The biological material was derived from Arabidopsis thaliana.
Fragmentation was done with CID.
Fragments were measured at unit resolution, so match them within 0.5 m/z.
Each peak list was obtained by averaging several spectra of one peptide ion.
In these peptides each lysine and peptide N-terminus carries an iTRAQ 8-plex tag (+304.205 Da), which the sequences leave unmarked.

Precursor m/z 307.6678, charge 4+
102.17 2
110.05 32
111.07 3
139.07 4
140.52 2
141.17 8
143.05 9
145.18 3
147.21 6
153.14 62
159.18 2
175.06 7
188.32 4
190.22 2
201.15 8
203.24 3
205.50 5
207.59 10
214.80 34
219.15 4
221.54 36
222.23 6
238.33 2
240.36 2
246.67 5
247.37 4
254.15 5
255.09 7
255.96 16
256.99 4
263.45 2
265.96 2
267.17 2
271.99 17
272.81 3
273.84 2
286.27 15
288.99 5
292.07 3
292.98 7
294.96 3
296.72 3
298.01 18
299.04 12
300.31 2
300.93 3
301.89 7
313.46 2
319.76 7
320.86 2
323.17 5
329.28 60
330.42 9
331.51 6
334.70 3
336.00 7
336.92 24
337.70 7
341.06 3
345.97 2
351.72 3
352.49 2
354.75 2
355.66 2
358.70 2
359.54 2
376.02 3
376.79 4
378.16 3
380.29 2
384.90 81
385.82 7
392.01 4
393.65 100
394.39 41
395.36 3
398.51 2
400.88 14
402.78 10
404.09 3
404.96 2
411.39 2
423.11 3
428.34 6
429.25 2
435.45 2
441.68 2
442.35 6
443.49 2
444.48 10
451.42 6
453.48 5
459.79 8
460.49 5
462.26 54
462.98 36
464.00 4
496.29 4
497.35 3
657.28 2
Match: HEGGDRPR
Assignment confidence: very likely, 95%
Lower-ranked matches: none found
Modifications: only the fixed ones
Molecular formula: C43[13C]7H82N19[15N]O16
Source protein: Small ribosomal subunit protein eS10x (RPS10C, Q9LTF2)
Location: 115-122
Order not shown by the fragments: G3-D5, R6-P7
Annotation: 175.06 y1+ | 428.34 y3+ | 214.80 y3++ | 329.28 y6++ | 393.65 y7++ | 442.35 b1+ | 221.54 b1++ | 286.27 b2++ | 400.88 b5++ | 271.99 y2+ or y4++ | 110.05 immonium H | 429.25 y3+ iso1 | 443.49 b1+ iso1